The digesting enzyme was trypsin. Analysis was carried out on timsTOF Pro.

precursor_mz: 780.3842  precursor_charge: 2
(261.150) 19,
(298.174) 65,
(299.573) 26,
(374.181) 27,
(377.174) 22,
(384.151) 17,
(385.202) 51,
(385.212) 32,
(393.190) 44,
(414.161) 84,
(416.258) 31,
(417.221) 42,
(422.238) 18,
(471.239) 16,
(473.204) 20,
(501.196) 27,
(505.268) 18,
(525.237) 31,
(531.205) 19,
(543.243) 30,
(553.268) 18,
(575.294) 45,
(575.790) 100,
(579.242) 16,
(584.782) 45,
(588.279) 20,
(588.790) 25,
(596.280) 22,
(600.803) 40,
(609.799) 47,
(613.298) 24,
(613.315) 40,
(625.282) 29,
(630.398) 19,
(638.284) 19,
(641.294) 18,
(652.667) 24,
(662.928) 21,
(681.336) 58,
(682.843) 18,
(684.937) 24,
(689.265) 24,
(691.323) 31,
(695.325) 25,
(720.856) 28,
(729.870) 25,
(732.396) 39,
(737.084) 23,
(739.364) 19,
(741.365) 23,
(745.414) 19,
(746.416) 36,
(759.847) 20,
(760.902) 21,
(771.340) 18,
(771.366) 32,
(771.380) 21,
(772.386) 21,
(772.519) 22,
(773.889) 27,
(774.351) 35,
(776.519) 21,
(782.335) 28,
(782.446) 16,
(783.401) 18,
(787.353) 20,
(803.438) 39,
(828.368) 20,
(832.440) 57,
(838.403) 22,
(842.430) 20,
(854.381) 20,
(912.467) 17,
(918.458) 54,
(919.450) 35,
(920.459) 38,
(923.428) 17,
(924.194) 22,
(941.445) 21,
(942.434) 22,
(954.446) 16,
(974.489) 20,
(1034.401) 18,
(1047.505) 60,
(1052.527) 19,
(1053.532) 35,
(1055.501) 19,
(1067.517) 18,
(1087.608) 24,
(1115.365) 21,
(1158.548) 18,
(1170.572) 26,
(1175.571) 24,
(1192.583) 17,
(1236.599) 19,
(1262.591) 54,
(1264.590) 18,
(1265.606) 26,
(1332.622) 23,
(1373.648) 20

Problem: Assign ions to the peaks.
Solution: 261.15: y2 +NK, 505.27: y4 +LM, 732.40: y6 +LN, 803.44: y7 +A, 918.46: y8 +D, 1047.51: y9 +E, 1175.57: y10 +Q, 588.28: y10++, 1262.59: y11 +S, 681.34: y12++ +V, 729.87: y13++ +P, 298.17: b3 +TPV, 385.21: b4 +S, 828.37: b8, 941.45: b9 +L, 1055.50: b10 +N, 374.18: y3-H2O, 1158.55: y10-NH3, 720.86: y13-H2O++, 625.28: b6-NH3, 923.43: b9-H2O, 771.38: precursor-H2O++

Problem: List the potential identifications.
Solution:
1. TPVSQEDALNLMNK | secure, 99%

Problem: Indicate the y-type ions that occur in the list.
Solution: y2, y4, y6, y7, y8, y9, y10, y11, y12 and y13.